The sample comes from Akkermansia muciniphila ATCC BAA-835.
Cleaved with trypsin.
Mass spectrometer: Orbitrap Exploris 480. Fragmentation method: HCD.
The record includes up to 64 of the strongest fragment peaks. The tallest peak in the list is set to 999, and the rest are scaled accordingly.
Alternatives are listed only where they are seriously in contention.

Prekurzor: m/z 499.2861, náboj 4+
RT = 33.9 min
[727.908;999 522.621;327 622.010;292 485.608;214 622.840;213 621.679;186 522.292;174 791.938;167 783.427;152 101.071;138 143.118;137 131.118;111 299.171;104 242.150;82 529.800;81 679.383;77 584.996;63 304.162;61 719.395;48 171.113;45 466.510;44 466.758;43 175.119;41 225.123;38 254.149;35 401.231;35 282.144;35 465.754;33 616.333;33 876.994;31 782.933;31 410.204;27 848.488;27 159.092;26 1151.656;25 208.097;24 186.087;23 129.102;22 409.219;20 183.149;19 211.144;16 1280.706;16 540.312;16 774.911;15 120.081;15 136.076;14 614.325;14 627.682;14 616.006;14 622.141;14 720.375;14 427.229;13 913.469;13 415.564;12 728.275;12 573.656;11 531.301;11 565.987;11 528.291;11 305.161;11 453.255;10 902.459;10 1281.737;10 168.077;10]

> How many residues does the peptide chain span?
Length: 16 residues.

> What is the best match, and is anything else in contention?
IQGIQPLWKEVLREER
Est. probability: 99%
Alternatives: none found

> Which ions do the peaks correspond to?
y11++ at 727.908 | y11+++ at 485.608 | y9++ at 622.840 | y12++ at 791.938 | y12-NH3++ at 783.427 | immonium Q at 101.071 | internal-GI-CO at 143.118 | b3 at 299.171 | b2 at 242.150 | y8++ at 529.800 | y10++ at 679.383 | y14+++ at 584.996 | y2 at 304.162 | y11-NH3++ at 719.395 | internal-GI at 171.113 | y1 at 175.119 | b2-NH3 at 225.123 | y6++ at 401.231 | b3-NH3 at 282.144 | y7++ at 465.754 | y14++ at 876.994 | y12-H2O++ at 782.933 | immonium W at 159.092 | y3-H2O++ at 208.097 | internal-QG at 186.087 | internal-PL-CO at 183.149 | internal-PL at 211.144 | b5 at 540.312 | y9-NH3++ at 614.325 | y15+++ at 627.682 | internal-QGIQ at 427.229 | y7-NH3 at 913.469 | y9+++ at 415.564 | y13+++ at 565.987 | y12+++ at 528.291 | y10+++ at 453.255

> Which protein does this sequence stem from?
PDZ domain-containing protein (Amuc_2107, B2UPN8), residues 486 to 501.

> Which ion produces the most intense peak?
The ion at m/z 727.908 is y11++, corresponding to the last 11 residues (PLWKEVLREER), charge 2+.

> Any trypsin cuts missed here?
The chain stayed uncut after K9 and R13, which makes 2.

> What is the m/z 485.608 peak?
The signal at m/z 485.608 corresponds to y11+++, namely the last 11 residues (PLWKEVLREER), charge 3+.